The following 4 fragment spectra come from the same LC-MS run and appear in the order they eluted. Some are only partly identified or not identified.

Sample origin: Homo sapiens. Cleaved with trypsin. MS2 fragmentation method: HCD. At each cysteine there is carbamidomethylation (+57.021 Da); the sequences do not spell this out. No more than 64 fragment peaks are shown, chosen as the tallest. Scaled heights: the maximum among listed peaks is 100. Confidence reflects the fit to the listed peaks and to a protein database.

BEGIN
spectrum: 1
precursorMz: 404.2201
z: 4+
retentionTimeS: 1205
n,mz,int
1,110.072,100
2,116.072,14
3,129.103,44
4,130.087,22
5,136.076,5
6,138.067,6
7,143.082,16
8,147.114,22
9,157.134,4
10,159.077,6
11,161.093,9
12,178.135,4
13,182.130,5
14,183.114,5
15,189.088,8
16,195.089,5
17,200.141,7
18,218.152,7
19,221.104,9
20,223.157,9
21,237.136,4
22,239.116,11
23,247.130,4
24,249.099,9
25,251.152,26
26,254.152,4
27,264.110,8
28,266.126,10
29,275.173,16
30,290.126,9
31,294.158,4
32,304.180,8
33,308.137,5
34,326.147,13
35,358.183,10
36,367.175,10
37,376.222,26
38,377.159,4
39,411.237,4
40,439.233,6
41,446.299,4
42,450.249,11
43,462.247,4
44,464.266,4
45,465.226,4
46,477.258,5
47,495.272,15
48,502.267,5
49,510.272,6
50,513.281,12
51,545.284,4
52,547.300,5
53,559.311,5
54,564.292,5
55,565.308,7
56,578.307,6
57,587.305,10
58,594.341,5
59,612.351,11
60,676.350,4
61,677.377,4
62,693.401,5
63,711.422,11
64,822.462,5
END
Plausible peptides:
- STHLAQHQVVHTGAK: 0.99
Mods: none; Error: +4.9 ppm
Fragment matches:
| m/z | ion |
|---|---|
| 147.114 | y1 |
| 218.152 | y2 |
| 275.173 | y3 |
| 376.222 | y4 |
| 513.281 | y5 |
| 612.351 | y6 |
| 711.422 | y7 |
| 189.088 | b2 |
| 326.147 | b3 |
| 439.233 | b4 |
| 510.272 | b5 |
| 129.103 | y1-H2O |
| 130.087 | y1-NH3 |
| 200.141 | y2-H2O |
| 495.272 | y5-H2O |
| 594.341 | y6-H2O |
| 411.237 | y8-H2O++ |
| 308.137 | b3-H2O |
| 161.093 | a2 |
| 159.077 | internal TG |
| 221.104 | internal TH-H2O |
| 223.157 | internal HL-CO |
| 237.136 | internal VH |
| 239.116 | internal TH |
| 251.152 | internal HL |
| 266.126 | internal QH |
| 367.175 | internal HTGA |
| 450.249 | internal HLAQ |
| 464.266 | internal HQVV |
| 465.226 | internal AQHQ |
| 110.072 | imm H |

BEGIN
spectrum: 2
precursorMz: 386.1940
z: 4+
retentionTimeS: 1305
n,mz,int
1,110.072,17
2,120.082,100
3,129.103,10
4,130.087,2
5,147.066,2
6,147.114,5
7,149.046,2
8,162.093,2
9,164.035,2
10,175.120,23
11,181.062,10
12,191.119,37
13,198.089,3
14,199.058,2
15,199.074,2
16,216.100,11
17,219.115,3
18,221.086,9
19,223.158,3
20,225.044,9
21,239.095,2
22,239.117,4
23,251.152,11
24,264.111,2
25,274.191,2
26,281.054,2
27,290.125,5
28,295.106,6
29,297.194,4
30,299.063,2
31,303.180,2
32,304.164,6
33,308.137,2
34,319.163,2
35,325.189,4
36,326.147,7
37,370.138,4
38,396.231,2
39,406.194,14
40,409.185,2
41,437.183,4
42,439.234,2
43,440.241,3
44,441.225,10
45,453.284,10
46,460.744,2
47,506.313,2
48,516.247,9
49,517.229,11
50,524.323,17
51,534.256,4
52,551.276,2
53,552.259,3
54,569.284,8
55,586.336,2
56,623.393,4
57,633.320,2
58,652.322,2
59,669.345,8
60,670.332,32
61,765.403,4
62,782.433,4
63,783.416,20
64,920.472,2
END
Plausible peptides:
- AFSQSTHLTQHQ(+0.98)R: 0.60
- AFSQSTHLTQ(+0.98)HQR: 0.35
Fragment matches under the best match:
| m/z | ion |
|---|---|
| 175.120 | y1 |
| 304.164 | y2 |
| 441.225 | y3 |
| 569.284 | y4 |
| 670.332 | y5 |
| 783.416 | y6 |
| 920.472 | y7 |
| 460.744 | y7++ |
| 219.115 | b2 |
| 551.276 | b10++ |
| 552.259 | y4-NH3 |
| 652.322 | y5-H2O |
| 765.403 | y6-H2O |
| 191.119 | a2 |
| 198.089 | internal SQ-H2O |
| 216.100 | internal SQ |
| 223.158 | internal HL-CO |
| 239.117 | internal TH |
| 251.152 | internal HL |
| 308.137 | internal STH-H2O |
| 326.147 | internal STH |
| 439.234 | internal STHL |
| 110.072 | imm H |
| 120.082 | imm F |

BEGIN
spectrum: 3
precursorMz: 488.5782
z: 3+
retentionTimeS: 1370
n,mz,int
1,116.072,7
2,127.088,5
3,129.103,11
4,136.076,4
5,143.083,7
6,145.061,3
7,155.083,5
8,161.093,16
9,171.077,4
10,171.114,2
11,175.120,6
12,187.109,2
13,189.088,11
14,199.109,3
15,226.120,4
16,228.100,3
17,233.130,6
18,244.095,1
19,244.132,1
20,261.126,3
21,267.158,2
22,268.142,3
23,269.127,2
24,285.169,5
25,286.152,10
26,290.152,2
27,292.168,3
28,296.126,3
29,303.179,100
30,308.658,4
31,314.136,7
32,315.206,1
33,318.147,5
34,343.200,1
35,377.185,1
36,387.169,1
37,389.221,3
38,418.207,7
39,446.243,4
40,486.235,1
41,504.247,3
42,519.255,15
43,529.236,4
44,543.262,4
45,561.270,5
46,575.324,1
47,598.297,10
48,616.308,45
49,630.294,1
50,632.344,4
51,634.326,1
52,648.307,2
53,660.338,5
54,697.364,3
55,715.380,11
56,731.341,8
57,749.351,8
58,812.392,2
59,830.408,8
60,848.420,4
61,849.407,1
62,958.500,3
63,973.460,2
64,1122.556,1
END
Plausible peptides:
- TSGPYKDVPTDQR: 0.99
Mods: none; Error: +5.2 ppm
Fragment matches:
| m/z | ion |
|---|---|
| 175.120 | y1 |
| 303.179 | y2 |
| 418.207 | y3 |
| 519.255 | y4 |
| 616.308 | y5 |
| 308.658 | y5++ |
| 715.380 | y6 |
| 830.408 | y7 |
| 958.500 | y8 |
| 189.088 | b2 |
| 634.326 | b6 |
| 749.351 | b7 |
| 848.420 | b8 |
| 285.169 | y2-H2O |
| 286.152 | y2-NH3 |
| 598.297 | y5-H2O |
| 697.364 | y6-H2O |
| 812.392 | y7-H2O |
| 171.077 | b2-H2O |
| 228.100 | b3-H2O |
| 731.341 | b7-H2O |
| 161.093 | a2 |
| 127.088 | internal GP-CO |
| 145.061 | internal SG |
| 155.083 | internal GP |
| 171.114 | internal PT-CO |
| 199.109 | internal PT |
| 233.130 | internal PY-CO |
| 244.095 | internal DQ |
| 244.132 | internal KD |
| 261.126 | internal PY |
| 292.168 | internal YK |
| 296.126 | internal PTD-H2O |
| 314.136 | internal PTD |
| 318.147 | internal GPY |
| 343.200 | internal KDV |
| 389.221 | internal PYK |
| 446.243 | internal GPYK |
| 504.247 | internal PYKD |
| 136.076 | imm Y |

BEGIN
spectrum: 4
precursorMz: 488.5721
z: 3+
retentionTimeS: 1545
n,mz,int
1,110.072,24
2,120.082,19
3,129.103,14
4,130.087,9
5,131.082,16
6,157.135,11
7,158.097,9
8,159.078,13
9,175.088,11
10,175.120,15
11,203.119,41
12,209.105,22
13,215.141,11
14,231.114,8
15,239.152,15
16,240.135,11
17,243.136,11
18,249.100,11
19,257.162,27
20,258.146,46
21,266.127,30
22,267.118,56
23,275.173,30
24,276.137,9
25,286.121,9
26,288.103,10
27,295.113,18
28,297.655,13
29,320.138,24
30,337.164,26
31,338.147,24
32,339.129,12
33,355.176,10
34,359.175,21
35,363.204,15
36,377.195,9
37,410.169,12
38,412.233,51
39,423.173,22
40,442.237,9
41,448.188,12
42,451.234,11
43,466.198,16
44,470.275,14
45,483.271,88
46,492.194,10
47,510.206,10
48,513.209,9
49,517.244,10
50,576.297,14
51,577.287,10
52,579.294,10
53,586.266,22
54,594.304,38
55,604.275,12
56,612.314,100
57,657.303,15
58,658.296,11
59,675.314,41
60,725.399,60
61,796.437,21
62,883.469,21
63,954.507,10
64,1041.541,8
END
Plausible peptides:
- M(+15.99)FQSASALEAHQK: 0.99
Mods: oxidation on M1; Error: +4.8 ppm
Fragment matches:
| m/z | ion |
|---|---|
| 275.173 | y2 |
| 412.233 | y3 |
| 483.271 | y4 |
| 612.314 | y5 |
| 725.399 | y6 |
| 363.204 | y6++ |
| 796.437 | y7 |
| 883.469 | y8 |
| 442.237 | y8++ |
| 954.507 | y9 |
| 1041.541 | y10 |
| 295.113 | b2 |
| 423.173 | b3 |
| 510.206 | b4 |
| 129.103 | y1-H2O |
| 130.087 | y1-NH3 |
| 257.162 | y2-H2O |
| 258.146 | y2-NH3 |
| 594.304 | y5-H2O |
| 297.655 | y5-H2O++ |
| 576.297 | y11-H2O++ |
| 231.114 | b2-CH4SO |
| 359.175 | b3-CH4SO |
| 492.194 | b4-H2O |
| 517.244 | b5-CH4SO |
| 604.275 | b6-CH4SO |
| 675.314 | b7-CH4SO |
| 586.266 | b11-H2O++ |
| 267.118 | a2 |
| 131.082 | internal SA-CO |
| 159.078 | internal SA |
| 209.105 | internal AH |
| 215.141 | internal LE-CO |
| 243.136 | internal LE |
| 266.127 | internal HQ |
| 276.137 | internal FQ |
| 320.138 | internal EAH-H2O |
| 337.164 | internal AHQ |
| 338.147 | internal EAH |
| 451.234 | internal LEAH |
| 110.072 | imm H |
| 120.082 | imm F |